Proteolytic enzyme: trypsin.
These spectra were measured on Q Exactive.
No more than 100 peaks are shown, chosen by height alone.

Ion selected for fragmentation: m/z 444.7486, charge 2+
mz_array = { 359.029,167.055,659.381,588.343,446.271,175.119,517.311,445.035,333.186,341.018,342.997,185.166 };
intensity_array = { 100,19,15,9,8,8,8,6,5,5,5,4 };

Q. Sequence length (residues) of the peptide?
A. 9 residues in total.

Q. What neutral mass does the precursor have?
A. 887.483 Da, which is the difference m/z − 1.00728 multiplied by 2.

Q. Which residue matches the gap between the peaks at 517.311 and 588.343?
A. The spacing of 71.032 matches alanine (A), whose residue mass is 71.037.

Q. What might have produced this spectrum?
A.
- QTAAALASR | 0.99

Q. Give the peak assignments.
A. 175.119 y1+, 333.186 y3+, 517.311 y5+, 588.343 y6+, 659.381 y7+

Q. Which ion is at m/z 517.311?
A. The peak at m/z 517.311 belongs to y5+, i.e. the last 5 residues (ALASR), charge 1+.